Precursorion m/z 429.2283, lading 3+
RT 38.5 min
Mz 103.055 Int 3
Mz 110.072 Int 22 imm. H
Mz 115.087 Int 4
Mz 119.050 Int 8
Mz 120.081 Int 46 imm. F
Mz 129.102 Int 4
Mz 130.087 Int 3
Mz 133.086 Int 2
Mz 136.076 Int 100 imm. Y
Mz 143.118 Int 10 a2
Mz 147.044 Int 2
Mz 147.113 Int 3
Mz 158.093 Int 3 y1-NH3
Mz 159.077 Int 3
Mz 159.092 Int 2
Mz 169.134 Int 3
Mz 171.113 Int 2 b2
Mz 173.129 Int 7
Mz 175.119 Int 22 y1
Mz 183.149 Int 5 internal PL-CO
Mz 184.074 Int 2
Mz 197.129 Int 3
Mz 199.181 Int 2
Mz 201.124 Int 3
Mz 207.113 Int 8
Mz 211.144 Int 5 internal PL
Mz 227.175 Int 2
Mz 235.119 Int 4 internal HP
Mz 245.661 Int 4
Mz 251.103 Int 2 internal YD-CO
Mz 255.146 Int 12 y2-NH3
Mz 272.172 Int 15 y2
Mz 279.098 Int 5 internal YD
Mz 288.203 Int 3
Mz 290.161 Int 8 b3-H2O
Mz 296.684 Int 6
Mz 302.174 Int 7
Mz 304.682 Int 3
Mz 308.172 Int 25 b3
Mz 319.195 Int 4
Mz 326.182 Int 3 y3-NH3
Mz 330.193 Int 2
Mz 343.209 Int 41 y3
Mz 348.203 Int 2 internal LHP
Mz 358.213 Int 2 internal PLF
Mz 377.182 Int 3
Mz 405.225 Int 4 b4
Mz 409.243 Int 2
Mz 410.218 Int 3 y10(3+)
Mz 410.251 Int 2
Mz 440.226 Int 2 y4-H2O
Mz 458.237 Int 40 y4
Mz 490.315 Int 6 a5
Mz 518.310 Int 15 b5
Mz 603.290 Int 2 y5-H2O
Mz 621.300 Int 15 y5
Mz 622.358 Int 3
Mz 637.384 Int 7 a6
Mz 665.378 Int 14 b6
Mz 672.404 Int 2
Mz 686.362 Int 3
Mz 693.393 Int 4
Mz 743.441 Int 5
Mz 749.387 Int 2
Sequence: GLHPLFYDAPR - 99%
Modified residues: none; Elemental formula: C61H88N16O15; Calculated monoisotopic mass: 1284.6615 Da; Precursor mass error: +1.2 ppm; Intensity explained: 78%; Cleavages seen: 10 of 10; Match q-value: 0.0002; Observed mass: 1284.663 Da

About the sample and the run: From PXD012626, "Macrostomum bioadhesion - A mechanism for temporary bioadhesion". This sample is of Macrostomum lignano origin. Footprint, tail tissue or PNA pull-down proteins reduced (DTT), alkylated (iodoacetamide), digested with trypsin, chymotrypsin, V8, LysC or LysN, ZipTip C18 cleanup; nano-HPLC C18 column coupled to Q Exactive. Sample details: strain: DV1; material: tail tissue; extract: deglycosylated. Digestion was done with trypsin. The instrument in this experiment was Q Exactive; ions were fragmented by HCD.